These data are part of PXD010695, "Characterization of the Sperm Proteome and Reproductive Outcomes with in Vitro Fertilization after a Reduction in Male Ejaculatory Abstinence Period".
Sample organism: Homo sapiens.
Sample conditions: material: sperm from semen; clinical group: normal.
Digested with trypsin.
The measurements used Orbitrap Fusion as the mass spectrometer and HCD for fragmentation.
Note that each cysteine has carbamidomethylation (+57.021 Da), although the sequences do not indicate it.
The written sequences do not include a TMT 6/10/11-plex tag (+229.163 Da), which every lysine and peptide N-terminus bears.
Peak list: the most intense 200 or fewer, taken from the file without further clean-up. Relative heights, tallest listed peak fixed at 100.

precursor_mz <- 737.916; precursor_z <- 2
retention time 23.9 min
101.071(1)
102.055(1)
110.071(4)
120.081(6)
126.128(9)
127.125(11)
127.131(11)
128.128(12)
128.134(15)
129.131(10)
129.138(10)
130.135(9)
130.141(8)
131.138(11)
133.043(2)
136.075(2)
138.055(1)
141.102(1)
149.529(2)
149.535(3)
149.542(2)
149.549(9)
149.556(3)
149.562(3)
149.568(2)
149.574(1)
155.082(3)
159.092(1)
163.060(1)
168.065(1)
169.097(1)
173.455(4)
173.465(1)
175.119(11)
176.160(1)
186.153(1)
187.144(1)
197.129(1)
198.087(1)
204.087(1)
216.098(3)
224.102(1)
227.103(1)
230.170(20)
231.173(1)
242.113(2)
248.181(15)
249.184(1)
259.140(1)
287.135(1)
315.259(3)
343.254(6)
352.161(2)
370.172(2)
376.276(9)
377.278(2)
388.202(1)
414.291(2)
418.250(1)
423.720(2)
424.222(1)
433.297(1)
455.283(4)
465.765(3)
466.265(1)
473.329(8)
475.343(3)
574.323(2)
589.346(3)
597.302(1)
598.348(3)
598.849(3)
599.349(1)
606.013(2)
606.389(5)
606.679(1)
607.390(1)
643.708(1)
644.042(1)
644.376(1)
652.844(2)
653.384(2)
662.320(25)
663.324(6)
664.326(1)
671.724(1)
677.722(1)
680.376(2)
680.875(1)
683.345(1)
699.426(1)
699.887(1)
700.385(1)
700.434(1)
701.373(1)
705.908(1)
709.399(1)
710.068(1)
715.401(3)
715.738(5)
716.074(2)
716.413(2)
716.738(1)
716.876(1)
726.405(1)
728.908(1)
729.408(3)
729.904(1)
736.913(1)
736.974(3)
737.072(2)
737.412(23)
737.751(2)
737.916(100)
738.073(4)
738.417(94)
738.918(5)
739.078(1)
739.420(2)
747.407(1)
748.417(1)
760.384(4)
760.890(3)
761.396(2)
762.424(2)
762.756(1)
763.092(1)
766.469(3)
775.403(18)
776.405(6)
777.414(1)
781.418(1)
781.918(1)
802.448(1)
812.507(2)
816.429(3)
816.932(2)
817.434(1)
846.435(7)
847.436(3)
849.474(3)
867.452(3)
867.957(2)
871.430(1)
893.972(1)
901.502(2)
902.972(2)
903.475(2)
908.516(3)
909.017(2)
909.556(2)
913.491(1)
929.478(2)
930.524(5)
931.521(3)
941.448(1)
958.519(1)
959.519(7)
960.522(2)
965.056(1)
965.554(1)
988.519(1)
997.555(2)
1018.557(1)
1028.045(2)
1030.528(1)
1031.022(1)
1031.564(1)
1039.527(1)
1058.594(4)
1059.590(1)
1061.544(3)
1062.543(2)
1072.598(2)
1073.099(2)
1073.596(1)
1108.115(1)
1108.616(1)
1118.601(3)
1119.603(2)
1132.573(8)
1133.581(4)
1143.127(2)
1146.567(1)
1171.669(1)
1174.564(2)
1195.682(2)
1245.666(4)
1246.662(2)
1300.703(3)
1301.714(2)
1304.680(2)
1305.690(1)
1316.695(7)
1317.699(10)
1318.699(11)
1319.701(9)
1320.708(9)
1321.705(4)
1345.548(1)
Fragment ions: 102.06 = E immonium; 126.13 = reporter; 127.13 = reporter; 127.13 = reporter; 128.13 = reporter; 128.13 = reporter; 129.13 = reporter; 129.14 = reporter; 130.14 = reporter; 130.14 = reporter; 131.14 = reporter; 133.04 = C(cam) immonium; 175.12 = y1; 230.17 = whole tag; 231.17 = whole tag+i; 287.14 = y2-NH3; 315.26 = a1; 343.25 = b1; 414.29 = b2; 455.28 = int. LVLE; 574.32 = b3; 728.91 = precursor-H2O²⁺; 729.41 = precursor-NH3²⁺; 729.90 = precursor-NH3²⁺+i; 737.92 = precursor²⁺; 738.42 = precursor²⁺+i; 738.92 = precursor²⁺+2i; 739.42 = precursor²⁺+3i; 747.41 = a5; 748.42 = a5+i; 775.40 = b5; 776.41 = b5+i; 777.41 = b5+2i; 846.44 = b6; 847.44 = b6+i; 901.50 = y8; 931.52 = a7; 959.52 = b7; 960.52 = b7+i; 1058.59 = b8; 1059.59 = b8+i; 1061.54 = y9; 1062.54 = y9+i; 1132.57 = y10; 1133.58 = y10+i; 1171.67 = b9; 1300.70 = b10; 1301.71 = b10+i
Possible identities:
* LACSNALVLER (99%)
Modified residues: only the fixed ones; Formula: C60[13C]4H112N17[15N]O19S; Intensity explained: 54%; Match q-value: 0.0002; Source protein: Polyamine-modulated factor 1-binding protein 1 (PMFBP1, Q8TBY8); Position in protein: 263-273; Precursor neutral mass: 1473.817 Da; Order not fixed by the main ion series: S4-N5